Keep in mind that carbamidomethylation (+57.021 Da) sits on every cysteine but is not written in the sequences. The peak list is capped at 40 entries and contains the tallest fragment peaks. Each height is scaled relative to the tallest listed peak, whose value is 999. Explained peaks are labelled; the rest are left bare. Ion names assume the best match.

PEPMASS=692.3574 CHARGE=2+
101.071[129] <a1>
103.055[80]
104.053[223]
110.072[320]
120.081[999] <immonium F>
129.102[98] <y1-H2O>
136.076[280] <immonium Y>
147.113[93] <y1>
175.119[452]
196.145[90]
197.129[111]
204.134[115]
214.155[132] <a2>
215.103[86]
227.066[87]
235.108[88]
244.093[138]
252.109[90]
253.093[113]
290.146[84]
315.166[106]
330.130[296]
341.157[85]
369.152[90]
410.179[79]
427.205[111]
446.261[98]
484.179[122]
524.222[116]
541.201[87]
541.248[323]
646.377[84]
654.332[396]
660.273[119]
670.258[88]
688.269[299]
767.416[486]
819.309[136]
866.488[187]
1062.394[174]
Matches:
1. QLLYQDFSEIK (prob. 55%)
2. something else (prob. 45%)
Apparently also in the isolation window: SSGHDGFMQDFVLLNHDR (3+, m/z 692.32): 175.12 = y1 | 290.15 = y2 | 369.15 = b4 | 427.21 = y3 | 484.18 = b5 | 541.20 = b6 | 541.25 = y4 | 654.33 = y5 | 688.27 = b7 | 767.42 = y6 | 819.31 = b8 | 866.49 = y7 | 1062.39 = b10

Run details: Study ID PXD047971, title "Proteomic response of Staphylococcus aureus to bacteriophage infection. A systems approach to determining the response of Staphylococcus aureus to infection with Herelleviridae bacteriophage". Origin (species): Staphylococcus aureus. The study asks how a phage-resistant clinical Staphylococcus aureus strain of sequence type 239 responds to infection with a Herelleviridae phage. Exponential cultures were either infected with phage vB_SauM-515A1 at MOI 10 or left uninfected for 30 min, in three biological replicates, and analysed by proteomics alongside transcriptomics. Sample details: strain: SA191REV (sequence type 239); material: cells; medium: LB. The protein sample was treated with trypsin for digestion. Acquisition was done on Q Exactive HF.